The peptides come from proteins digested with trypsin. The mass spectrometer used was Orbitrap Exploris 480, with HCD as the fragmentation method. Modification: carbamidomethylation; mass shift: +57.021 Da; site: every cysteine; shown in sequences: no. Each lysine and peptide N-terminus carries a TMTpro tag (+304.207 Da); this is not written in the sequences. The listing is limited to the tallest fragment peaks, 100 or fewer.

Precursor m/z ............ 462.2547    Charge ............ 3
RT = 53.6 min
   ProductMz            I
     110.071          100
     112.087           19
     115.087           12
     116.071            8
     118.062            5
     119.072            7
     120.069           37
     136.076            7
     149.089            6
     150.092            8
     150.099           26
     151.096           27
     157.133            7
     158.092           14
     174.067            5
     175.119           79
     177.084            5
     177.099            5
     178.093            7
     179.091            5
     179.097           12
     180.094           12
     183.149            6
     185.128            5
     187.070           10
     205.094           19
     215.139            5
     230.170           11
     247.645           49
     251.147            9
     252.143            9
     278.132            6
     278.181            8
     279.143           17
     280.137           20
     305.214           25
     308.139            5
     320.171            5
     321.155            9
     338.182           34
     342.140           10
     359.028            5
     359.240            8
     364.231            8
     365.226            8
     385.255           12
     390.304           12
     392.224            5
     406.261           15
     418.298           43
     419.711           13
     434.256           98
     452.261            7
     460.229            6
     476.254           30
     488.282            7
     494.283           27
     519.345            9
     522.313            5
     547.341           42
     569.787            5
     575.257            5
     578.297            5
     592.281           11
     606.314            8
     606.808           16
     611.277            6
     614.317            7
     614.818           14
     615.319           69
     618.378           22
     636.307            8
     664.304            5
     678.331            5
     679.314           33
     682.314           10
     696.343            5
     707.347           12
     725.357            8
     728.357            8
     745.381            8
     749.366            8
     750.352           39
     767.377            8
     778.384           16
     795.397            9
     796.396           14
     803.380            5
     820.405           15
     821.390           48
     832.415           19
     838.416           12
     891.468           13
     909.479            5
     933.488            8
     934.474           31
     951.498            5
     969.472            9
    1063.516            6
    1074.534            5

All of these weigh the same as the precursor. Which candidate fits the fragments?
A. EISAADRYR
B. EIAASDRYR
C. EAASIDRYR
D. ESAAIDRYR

B, peptide EIAASDRYR. The matched b and y ions number 11 for A, 14 for B, 8 for C and 8 for D.

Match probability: 99%
Labelled peaks:
112.087 → immonium R-NH3
136.076 → immonium Y
157.133 → internal IA-CO
158.092 → y1-NH3
175.119 → y1
185.128 → internal IA
247.645 → y3(2+)
305.214 → whole tag
320.171 → y2-H2O
321.155 → y2-NH3
338.182 → y2
406.261 → a1
419.711 → y7(2+)
434.256 → b1
476.254 → y8(2+)
494.283 → y3
519.345 → a2
547.341 → b2
592.281 → y4-NH3
618.378 → b3
678.331 → y5-H2O
679.314 → y5-NH3
696.343 → y5
749.366 → y6-H2O
750.352 → y6-NH3
767.377 → y6
820.405 → y7-H2O
821.390 → y7-NH3
838.416 → y7
891.468 → b6
933.488 → y8-H2O
934.474 → y8-NH3
951.498 → y8